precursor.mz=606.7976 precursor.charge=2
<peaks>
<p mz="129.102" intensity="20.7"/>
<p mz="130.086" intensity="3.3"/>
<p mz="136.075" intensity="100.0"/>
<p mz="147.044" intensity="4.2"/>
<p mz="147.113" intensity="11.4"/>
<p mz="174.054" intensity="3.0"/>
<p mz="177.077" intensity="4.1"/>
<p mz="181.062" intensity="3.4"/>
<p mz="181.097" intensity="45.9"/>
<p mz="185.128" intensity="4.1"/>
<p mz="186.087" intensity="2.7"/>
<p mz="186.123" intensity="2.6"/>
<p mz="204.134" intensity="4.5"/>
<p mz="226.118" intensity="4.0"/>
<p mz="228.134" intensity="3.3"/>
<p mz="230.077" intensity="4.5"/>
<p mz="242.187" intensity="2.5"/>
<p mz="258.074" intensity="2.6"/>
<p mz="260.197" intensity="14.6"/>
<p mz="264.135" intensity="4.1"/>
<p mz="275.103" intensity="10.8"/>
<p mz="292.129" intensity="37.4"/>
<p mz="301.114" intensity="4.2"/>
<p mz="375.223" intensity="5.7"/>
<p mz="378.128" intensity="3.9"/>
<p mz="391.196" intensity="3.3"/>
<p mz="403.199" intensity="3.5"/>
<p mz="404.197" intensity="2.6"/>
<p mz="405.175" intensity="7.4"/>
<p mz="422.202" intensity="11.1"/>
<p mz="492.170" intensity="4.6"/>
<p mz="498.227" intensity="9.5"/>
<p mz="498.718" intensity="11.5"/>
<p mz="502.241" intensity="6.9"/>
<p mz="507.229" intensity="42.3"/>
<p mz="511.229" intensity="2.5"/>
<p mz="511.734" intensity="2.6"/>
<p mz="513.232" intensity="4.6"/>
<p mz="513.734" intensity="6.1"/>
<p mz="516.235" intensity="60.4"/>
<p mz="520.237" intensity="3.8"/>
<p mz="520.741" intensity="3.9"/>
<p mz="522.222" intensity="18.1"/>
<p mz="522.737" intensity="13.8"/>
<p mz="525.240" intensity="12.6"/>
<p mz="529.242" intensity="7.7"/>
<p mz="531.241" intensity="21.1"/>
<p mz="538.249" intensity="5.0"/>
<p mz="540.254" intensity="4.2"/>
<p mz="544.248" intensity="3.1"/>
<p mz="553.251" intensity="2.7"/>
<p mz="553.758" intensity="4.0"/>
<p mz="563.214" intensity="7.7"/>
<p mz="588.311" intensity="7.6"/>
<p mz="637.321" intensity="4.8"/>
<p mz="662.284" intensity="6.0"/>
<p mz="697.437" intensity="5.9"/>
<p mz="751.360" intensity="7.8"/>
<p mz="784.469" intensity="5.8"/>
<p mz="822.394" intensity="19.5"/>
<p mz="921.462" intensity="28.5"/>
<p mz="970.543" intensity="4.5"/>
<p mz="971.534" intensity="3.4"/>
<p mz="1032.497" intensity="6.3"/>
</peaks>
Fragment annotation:
m/z 129.10: y1-H2O+
m/z 130.09: y1-NH3+
m/z 136.08: imm Y
m/z 147.11: y1+
m/z 242.19: y2-H2O+
m/z 260.20: y2+
m/z 264.14: a2+
m/z 275.10: b2-NH3+
m/z 292.13: b2+
m/z 301.11: internal AND
m/z 375.22: y3+
m/z 378.13: internal DFD
m/z 391.20: b3+
m/z 492.17: internal NDFD
m/z 637.32: y5+
m/z 751.36: y6+
m/z 822.39: y7+
m/z 921.46: y8+
m/z 1032.50: y9-NH3+
Best match: YQVANDFDIK (confidence 99%)
Modified residues: none
Monoisotopic mass: 1211.5823 Da
Backbone bonds with an ion: 7 of 9
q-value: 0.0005
Measured neutral mass: 1211.581 Da
Order not shown by the fragments: Y1-Q2, D6-F7

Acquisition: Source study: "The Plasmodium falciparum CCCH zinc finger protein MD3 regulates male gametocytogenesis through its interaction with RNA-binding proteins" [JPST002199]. BioID proximity labelling in gametocytes, streptavidin enrichment of biotinylated proteins, then LC-MS/MS proteomics. Conditions of this sample: organism: Plasmodium falciparum. For digestion, trypsin was used. These are HCD spectra.